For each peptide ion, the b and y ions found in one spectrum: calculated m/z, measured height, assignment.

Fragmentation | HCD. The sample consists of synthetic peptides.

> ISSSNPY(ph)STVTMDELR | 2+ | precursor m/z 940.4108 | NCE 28
175.119|4 <y1>
201.123|4 <b2>
288.203|5 <y2>
417.246|7 <y3>
489.230|9 <b5>
532.273|6 <y4>
663.313|8 <y5>
696.299|100 <y11^2>
753.321|14 <y12^2>
764.361|29 <y6>
796.837|1 <y13^2>
840.353|1 <y14^2>
863.429|7 <y7>
964.477|12 <y8>
1051.509|15 <y9>
1116.461|1 <b10>
1294.538|7 <y10>
1391.591|78 <y11>
1505.634|7 <y12>
1592.666|2 <y13>
1679.698|1 <y14>

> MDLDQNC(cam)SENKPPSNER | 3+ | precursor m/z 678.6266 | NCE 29
175.119|6 <y1>
247.075|52 <b2>
350.175|17 <y6^2>
360.159|7 <b3>
414.222|3 <y7^2>
475.186|6 <b4>
505.237|4 <y4>
579.281|6 <y10^2>
602.289|21 <y5>
659.296|15 <y11^2>
699.342|100 <y6>
716.318|25 <y12^2>
780.347|25 <y13^2>
827.437|3 <y7>
837.860|56 <y14^2>
894.402|37 <y15^2>
941.480|4 <y8>
951.916|39 <y16^2>
1157.555|4 <y10>

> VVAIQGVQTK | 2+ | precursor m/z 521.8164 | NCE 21
147.113|3 <y1>
199.144|93 <b2>
248.160|7 <y2>
270.181|46 <b3>
330.687|6 <y6^2>
376.219|8 <y3>
383.265|21 <b4>
387.229|6 <y7^2>
422.748|26 <y8^2>
472.282|11 <y9^2>
475.287|4 <y4>
511.324|11 <b5>
532.309|37 <y5>
568.345|2 <b6>
660.367|46 <y6>
667.414|3 <b7>
773.452|22 <y7>
795.472|2 <b8>
844.489|100 <y8>
943.557|4 <y9>